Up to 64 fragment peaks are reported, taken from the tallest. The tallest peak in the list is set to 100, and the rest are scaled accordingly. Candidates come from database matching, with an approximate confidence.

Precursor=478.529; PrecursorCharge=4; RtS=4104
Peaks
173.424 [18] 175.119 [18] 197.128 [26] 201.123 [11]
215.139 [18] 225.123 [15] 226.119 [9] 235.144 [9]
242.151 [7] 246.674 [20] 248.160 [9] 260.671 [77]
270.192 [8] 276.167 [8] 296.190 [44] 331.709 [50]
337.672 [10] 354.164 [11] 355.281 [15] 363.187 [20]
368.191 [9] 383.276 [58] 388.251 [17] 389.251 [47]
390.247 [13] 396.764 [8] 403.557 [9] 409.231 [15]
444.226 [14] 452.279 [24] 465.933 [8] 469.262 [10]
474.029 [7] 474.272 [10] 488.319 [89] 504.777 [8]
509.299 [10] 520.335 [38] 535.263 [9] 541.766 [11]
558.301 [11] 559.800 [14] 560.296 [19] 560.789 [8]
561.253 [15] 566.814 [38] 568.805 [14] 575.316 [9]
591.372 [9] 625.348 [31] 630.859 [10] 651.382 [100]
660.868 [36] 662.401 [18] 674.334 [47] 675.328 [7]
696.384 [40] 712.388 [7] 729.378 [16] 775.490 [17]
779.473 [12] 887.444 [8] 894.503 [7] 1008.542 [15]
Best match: RIIHAALQNDKYVLTR
Reliability: confident, 99%
Elemental formula: C85H143N27O23
Theoretical neutral mass: 1910.0850 Da
Intensity explained: 72%
Bonds covered: 14 of 15
Taxon: [Clostridium] asparagiforme
Marked peaks: 175.119: y1; 276.167: y2; 389.251: y3; 488.319: y4; 651.382: y5; 779.473: y6; 894.503: y7; 1008.542: y8; 504.777: y8^2; 568.805: y9^2; 625.348: y10^2; 660.868: y11^2; 696.384: y12^2; 270.192: b2; 383.276: b3; 520.335: b4; 260.671: b4^2; 591.372: b5; 296.190: b5^2; 331.709: b6^2; 775.490: b7; 388.251: b7^2; 452.279: b8^2; 509.299: b9^2; 566.814: b10^2; 630.859: b11^2; 712.388: b12^2; 559.800: y9-H2O^2; 560.296: y9-NH3^2; 558.301: b10-NH3^2; 355.281: a3; 474.029: precursor-H2O^4; 474.272: precursor-NH3^4; 197.128: internal LT-H2O; 215.139: internal LT; 242.151: internal LQ

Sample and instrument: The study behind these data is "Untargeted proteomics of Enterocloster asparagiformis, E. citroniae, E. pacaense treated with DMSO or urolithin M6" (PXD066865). The sample: material: cell lysate; treatment: vehicle (DMSO); time: 4 h. Protein digestion was performed with trypsin. The instrument in this experiment was Orbitrap Fusion.